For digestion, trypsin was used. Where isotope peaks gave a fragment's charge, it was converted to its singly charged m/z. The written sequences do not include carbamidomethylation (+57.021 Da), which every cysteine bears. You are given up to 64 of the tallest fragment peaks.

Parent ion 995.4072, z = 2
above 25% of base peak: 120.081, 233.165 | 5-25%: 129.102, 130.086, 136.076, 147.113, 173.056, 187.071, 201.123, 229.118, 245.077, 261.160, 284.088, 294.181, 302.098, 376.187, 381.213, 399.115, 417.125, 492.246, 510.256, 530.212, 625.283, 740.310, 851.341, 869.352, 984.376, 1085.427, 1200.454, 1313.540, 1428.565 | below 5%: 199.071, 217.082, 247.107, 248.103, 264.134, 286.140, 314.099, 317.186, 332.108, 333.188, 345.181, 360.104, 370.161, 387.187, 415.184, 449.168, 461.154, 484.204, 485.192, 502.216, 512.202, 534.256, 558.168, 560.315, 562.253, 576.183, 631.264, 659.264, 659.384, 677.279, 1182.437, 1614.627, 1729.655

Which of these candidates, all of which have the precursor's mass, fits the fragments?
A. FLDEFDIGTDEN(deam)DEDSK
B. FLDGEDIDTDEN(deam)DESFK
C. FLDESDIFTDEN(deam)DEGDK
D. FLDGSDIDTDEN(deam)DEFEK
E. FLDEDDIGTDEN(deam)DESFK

Answer: B (FLDGEDIDTDEN(deam)DESFK). Ion types: b and y; matched: 5 for A, 18 for B, 5 for C, 5 for D and 13 for E.

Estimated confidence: secure
Annotation: {"y1 +K": 147.11, "y2 +F": 294.18, "y3 +S": 381.21, "y4 +E": 510.26, "y5 +D": 625.28, "y6 +N(deam)": 740.31, "y7 +E": 869.35, "y8 +D": 984.38, "y9 +T": 1085.43, "y10 +D": 1200.45, "y11 +I": 1313.54, "y12 +D": 1428.57, "y14 +GE": 1614.63, "y15 +D": 1729.66, "b2 +FL": 261.16, "b3 +D": 376.19, "b5 +GE": 562.25, "b6 +D": 677.28, "y1-18": 129.10, "y1-17": 130.09, "y4-18": 492.25, "y7-18": 851.34, "y10-18": 1182.44, "b6-18": 659.26, "a2": 233.17, "a5": 534.26, "int(DG)": 173.06, "int(GE)": 187.07, "int(DT-18)": 199.07, "int(LD-28)": 201.12, "int(DT)": 217.08, "int(LD)": 229.12, "int(ED)": 245.08, "int(DGE-18)": 284.09, "int(LDG)": 286.14, "int(DGE)": 302.10, "int(DTD-18)": 314.10, "int(DTD)": 332.11, "int(DEN(deam))": 360.10, "int(LDGE)": 415.18, "int(DGED)": 417.13, "int(DTDE)": 461.15, "F immonium": 120.08}